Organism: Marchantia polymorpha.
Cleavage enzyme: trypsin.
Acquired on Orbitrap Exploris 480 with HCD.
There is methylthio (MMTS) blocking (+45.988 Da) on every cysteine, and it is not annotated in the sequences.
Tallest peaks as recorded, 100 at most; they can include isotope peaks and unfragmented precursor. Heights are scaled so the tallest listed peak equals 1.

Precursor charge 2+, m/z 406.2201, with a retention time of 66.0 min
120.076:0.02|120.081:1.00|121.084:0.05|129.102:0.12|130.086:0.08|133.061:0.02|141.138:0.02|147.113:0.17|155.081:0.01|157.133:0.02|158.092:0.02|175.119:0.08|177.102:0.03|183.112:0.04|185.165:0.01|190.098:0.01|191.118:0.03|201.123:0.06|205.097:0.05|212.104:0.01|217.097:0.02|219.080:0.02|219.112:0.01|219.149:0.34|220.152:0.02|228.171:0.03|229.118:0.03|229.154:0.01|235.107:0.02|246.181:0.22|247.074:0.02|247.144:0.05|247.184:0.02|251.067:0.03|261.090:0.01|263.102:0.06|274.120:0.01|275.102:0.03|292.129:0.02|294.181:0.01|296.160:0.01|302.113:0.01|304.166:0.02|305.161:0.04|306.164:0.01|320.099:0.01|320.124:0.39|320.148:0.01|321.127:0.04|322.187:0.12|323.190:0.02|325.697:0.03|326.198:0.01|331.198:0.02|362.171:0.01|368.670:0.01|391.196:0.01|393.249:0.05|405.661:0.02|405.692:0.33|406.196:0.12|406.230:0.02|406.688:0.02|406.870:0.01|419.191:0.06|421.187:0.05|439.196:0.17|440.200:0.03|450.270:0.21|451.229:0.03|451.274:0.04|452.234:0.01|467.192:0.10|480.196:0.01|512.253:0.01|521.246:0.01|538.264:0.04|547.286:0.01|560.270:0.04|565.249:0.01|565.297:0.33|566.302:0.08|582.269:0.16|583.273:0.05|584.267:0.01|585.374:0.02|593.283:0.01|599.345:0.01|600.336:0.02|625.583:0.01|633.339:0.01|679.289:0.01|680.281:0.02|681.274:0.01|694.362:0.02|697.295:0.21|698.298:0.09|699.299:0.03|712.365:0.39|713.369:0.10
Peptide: VFDGFVK, probability 0.99
Modifications: none
Monoisotopic mass: 810.4276 Da
Mass error: -2.4 ppm
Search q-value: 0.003
Measured neutral mass: 810.426 Da
Order not fixed by the main ion series: none
What each peak is: 120.081: immonium F | 121.084: immonium F iso1 | 129.102: y1-H2O | 130.086: y1-NH3 | 147.113: y1 | 177.102: internal GF-CO | 205.097: internal GF | 219.149: a2 | 220.152: a2 iso1 | 228.171: y2-H2O | 229.154: y2-NH3 | 235.107: internal FD-CO | 246.181: y2 | 247.144: b2 | 247.184: y2 iso1 | 263.102: internal FD | 304.166: internal GFV | 320.124: internal FDG | 321.127: internal FDG iso1 | 362.171: b3 | 391.196: a4 | 393.249: y3 | 419.191: b4 | 450.270: y4 | 451.274: y4 iso1 | 467.192: internal FDGF | 547.286: y5-H2O | 565.297: y5 | 566.302: y5 iso1 | 712.365: y6 | 713.369: y6 iso1